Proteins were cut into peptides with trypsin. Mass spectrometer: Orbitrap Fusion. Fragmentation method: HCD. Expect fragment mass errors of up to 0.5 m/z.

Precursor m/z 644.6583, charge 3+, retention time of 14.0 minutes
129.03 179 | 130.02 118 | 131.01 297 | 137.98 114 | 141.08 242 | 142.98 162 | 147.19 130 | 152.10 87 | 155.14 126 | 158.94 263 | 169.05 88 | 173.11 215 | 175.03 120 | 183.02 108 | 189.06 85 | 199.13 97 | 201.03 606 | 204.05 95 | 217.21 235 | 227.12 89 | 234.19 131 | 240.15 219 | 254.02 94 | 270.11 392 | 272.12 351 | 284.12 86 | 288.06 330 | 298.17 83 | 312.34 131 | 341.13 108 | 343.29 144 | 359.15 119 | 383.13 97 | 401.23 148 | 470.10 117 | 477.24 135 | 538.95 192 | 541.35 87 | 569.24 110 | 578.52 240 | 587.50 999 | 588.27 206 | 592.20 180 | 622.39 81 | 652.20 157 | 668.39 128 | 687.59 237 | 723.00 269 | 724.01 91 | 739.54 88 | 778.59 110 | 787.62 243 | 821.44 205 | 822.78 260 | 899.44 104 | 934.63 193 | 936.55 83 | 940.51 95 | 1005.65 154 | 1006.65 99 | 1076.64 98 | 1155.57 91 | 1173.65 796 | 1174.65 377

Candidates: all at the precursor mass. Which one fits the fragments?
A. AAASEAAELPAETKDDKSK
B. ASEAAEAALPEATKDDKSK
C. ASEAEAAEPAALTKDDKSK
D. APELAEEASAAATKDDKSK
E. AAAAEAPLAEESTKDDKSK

Answer: C, ASEAEAAEPAALTKDDKSK.

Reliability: very strong, 99%
Fragment matches:
y1-H2O: 129.03
a2: 131.01
b2-H2O: 141.08
y1: 147.19
b2: 158.94
y2: 234.19
b3-H2O: 270.11
b3: 288.06
b4-H2O: 341.13
b4: 359.15
b5-H2O: 470.10
y4: 477.24
y10^2: 538.95
y11^2: 587.50
y5: 592.20
y12^2: 652.20
y13^2: 687.59
y14^2: 723.00
y15^2: 787.62
y7: 821.44
y16^2: 822.78
y8: 934.63
y9: 1005.65
y9 iso1: 1006.65
y10: 1076.64
y11: 1173.65
y11 iso1: 1174.65